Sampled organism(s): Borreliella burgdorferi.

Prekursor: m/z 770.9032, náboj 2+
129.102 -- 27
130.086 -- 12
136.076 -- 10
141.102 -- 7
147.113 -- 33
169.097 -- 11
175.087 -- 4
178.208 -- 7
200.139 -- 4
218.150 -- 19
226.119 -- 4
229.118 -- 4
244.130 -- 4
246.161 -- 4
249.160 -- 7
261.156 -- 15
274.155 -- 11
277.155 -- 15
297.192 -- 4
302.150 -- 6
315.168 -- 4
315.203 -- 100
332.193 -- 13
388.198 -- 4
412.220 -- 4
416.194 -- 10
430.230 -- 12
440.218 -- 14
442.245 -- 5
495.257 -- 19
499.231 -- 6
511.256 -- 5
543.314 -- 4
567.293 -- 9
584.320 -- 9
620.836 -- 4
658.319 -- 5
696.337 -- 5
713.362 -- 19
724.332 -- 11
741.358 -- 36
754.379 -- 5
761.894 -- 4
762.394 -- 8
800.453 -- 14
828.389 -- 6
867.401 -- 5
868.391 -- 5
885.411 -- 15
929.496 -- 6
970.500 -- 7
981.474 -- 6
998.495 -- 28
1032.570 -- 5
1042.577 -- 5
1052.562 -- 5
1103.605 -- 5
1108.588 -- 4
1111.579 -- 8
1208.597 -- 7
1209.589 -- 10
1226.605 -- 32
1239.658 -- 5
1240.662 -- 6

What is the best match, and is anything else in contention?
(ac)-SIDEIIN(deam)GIIN(deam)PAK (high)

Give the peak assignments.
129.102 -> y1-H2O, 130.086 -> y1-NH3, 141.102 -> PA-CO internal, 147.113 -> y1, 169.097 -> PA internal, 200.139 -> y2-H2O, 218.150 -> y2, 229.118 -> ID internal, 297.192 -> y3-H2O, 315.203 -> y3, 412.220 -> y4-H2O, 430.230 -> y4, 543.314 -> y5, 713.362 -> b6, 761.894 -> prec-H2O++, 762.394 -> prec-NH3++, 828.389 -> b7, 867.401 -> b8-H2O, 868.391 -> b8-NH3, 885.411 -> b8, 970.500 -> a9, 981.474 -> b9-NH3, 998.495 -> b9, 1111.579 -> b10, 1208.597 -> b11-H2O, 1209.589 -> b11-NH3, 1226.605 -> b11

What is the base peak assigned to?
It is y3 at m/z 315.203: the last 3 residues (PAK), charge 1+.

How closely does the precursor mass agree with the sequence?
Against the calculated m/z of 770.9089, the error is -7.4 ppm.

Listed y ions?
y1, y2, y3, y4 and y5.